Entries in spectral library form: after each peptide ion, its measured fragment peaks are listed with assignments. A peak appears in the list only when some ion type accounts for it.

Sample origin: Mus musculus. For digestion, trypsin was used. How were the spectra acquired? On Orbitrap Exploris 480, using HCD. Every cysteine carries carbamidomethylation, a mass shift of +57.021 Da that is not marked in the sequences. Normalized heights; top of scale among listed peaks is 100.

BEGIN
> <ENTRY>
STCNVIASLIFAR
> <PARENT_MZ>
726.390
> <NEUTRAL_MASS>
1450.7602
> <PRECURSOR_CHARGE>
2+
{120.081, 31%} Imm-F
{133.043, 19%} Imm-C(cam)
{158.093, 2%} y1-17
{159.077, 2%} int AS
{161.093, 3%} a2
{171.077, 2%} b2-18
{175.119, 10%} y1
{185.130, 2%} int IA
{189.088, 6%} b2
{246.157, 3%} y2
{262.087, 2%} int TC
{275.081, 17%} int CN
{331.106, 7%} b3-18
{349.120, 4%} b3
{374.150, 12%} int CNV
{376.200, 3%} y3-17
{385.246, 2%} int IASL
{393.227, 8%} y3
{445.152, 2%} b4-18
{446.137, 4%} b4-17
{463.160, 8%} b4
{506.310, 7%} y4
{534.233, 6%} a5
{544.222, 3%} b5-18
{545.202, 7%} b5-17
{562.229, 14%} b5
{619.398, 6%} y5
{706.428, 25%} y6
{777.465, 66%} y7
{890.548, 100%} y8
{989.617, 17%} y9
{1103.663, 18%} y10
{1263.695, 6%} y11
END
Assignment confidence: 99%

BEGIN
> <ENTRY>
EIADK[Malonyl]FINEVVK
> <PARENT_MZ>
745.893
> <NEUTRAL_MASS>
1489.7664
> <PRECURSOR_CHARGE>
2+
{120.081, 36%} Imm-F
{129.102, 25%} y1-18
{130.087, 11%} y1-17
{147.113, 21%} y1
{215.139, 100%} a2
{243.131, 23%} b2
{246.183, 19%} y2
{296.161, 10%} b3-18
{327.241, 13%} y3-18
{343.162, 10%} int NEV
{345.251, 8%} y3
{357.179, 22%} int INE
{411.192, 12%} b4-18
{474.294, 8%} y4
{504.245, 18%} int FINE
{571.317, 7%} y5-17
{588.337, 43%} y5
{701.423, 49%} y6
{848.488, 68%} y7
END
Assignment confidence: 99%

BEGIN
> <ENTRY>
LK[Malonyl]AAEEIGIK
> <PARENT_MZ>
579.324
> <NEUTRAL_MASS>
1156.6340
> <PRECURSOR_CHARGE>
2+
{129.103, 25%} y1-18
{130.087, 5%} y1-17
{147.114, 10%} y1
{260.198, 4%} y2
{317.219, 16%} y3
{328.185, 5%} b2
{430.302, 13%} y4
{559.349, 6%} y5
{688.391, 9%} y6
{759.424, 36%} y7
{812.452, 4%} y8-18
{830.463, 100%} y8
END
Assignment confidence: 99%

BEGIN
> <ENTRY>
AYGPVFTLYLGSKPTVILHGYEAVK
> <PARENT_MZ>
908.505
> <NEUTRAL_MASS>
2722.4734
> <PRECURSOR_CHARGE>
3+
{110.072, 100%} Imm-H
{120.081, 47%} Imm-F
{129.103, 100%} y1-18
{136.076, 63%} Imm-Y
{147.114, 8%} y1
{207.113, 35%} a2
{235.109, 9%} b2
{254.151, 12%} int GPV
{364.236, 8%} int ILH
{663.881, 7%} y12(2+)
{666.357, 20%} y6
{799.949, 11%} y15(2+)
{803.418, 25%} y7
{856.491, 11%} y16(2+)
{898.463, 7%} y8-18
{902.501, 9%} parent-18(3+)
{916.492, 15%} y8
{938.022, 20%} y17(2+)
{994.553, 11%} y18(2+)
{1029.578, 9%} y9
{1045.108, 18%} y19(2+)
{1110.636, 11%} y10-18
{1118.635, 24%} y20(2+)
{1216.672, 7%} y22(2+)
{1326.740, 36%} y12
END
Assignment confidence: 90%

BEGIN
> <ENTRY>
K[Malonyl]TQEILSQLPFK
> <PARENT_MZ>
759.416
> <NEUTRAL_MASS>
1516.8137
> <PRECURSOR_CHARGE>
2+
{120.081, 24%} Imm-F
{129.102, 23%} y1-18
{130.087, 7%} y1-17
{147.113, 17%} y1
{173.129, 4%} int LS-28
{187.109, 8%} a1
{201.124, 6%} int LS
{216.099, 5%} int SQ
{217.134, 7%} int PF-28
{230.113, 9%} int TQ
{240.099, 7%} int QE-18
{242.151, 4%} int QL
{245.130, 10%} int PF
{258.108, 13%} int QE
{288.157, 7%} a2
{294.183, 11%} y2
{298.141, 6%} b2-18
{316.151, 9%} b2
{329.184, 7%} int LSQ
{359.155, 9%} int TQE
{371.195, 8%} int QEI
{373.224, 6%} y3-18
{391.234, 100%} y3
{442.268, 7%} int ILSQ
{472.242, 7%} int TQEI
{504.320, 24%} y4
{573.258, 6%} b4
{592.837, 11%} y10-18(2+)
{615.352, 5%} y5-17
{632.375, 10%} y5
{719.413, 42%} y6
{832.496, 53%} y7
{945.581, 35%} y8
{1056.611, 4%} y9-18
{1057.595, 4%} y9-17
{1074.617, 30%} y9
{1185.662, 14%} y10-17
{1202.683, 33%} y10
{1286.712, 4%} y11-17
{1303.731, 18%} y11
END
Assignment confidence: 99%